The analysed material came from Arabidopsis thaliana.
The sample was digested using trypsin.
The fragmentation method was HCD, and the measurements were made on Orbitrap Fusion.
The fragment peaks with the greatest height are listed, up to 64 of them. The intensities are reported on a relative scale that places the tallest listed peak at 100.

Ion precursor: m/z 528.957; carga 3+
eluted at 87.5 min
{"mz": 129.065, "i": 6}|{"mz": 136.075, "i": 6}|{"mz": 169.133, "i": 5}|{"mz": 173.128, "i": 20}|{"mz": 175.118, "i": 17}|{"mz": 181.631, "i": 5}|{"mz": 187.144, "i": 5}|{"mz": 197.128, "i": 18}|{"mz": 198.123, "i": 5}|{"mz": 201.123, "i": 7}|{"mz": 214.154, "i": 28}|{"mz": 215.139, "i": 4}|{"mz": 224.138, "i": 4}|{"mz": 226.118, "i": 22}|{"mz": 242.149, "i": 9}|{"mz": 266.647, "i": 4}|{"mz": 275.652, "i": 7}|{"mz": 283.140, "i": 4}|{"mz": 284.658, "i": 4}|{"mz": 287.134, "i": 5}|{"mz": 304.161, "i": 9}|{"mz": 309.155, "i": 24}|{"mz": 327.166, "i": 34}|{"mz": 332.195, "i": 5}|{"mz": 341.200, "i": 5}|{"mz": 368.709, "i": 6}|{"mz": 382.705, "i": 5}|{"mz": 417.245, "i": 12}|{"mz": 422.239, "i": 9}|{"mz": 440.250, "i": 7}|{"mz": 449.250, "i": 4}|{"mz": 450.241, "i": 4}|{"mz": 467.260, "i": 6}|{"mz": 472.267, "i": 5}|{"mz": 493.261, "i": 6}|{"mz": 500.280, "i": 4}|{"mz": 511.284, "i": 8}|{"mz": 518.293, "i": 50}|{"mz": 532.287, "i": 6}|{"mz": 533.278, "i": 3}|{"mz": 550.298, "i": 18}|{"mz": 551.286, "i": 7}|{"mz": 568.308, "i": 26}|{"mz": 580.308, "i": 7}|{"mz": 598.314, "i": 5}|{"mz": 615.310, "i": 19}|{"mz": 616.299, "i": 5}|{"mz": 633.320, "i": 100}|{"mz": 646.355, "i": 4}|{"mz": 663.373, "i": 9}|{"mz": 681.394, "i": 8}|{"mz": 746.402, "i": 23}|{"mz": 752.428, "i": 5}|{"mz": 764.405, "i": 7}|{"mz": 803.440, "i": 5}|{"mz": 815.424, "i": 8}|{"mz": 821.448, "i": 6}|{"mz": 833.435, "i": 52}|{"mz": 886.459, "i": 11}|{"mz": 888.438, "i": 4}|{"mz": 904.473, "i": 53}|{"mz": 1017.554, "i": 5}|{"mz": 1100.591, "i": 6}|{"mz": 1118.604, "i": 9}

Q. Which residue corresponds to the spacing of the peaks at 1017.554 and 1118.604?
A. For a gap of 101.050, the match is threonine (T), with residue mass 101.048.

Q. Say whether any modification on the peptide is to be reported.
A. Nope.

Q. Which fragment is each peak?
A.
y1 +R	175.12
y2 +E	304.16
y3 +L	417.25
y4 +T	518.29
y5 +D	633.32
y6 +I	746.40
y7 +S	833.44
y8 +A	904.47
y9 +L	1017.55
y10 +T	1118.60
b2 +QI	242.15
b4 +PQ	467.26
b5 +T	568.31
b6 +L	681.39
b7 +A	752.43
y2-NH3	287.13
y4-H2O	500.28
y5-H2O	615.31
y5-NH3	616.30
y7-H2O	815.42
y8-H2O	886.46
y10-H2O	1100.59
b2-H2O	224.14
b4-H2O	449.25
b5-H2O	550.30
b5-NH3	551.29
b8-H2O	821.45
a2	214.15
internal SI-CO	173.13
internal TL-CO	187.14
internal TL-H2O	197.13
internal PQ-CO	198.12
internal SI	201.12
internal TL	215.14
internal PQ	226.12
internal PQT-H2O	309.16
internal PQT	327.17
internal IPQT	440.25
internal PQTLA	511.28

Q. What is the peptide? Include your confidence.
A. QIPQTLASIDTLER [99%]

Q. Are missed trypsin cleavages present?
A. None.

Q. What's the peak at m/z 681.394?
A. m/z 681.394, ion b6, the first 6 residues (QIPQTL), charge 1+.

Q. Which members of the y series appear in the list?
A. y1, y2, y3, y4, y5, y6, y7, y8, y9 and y10.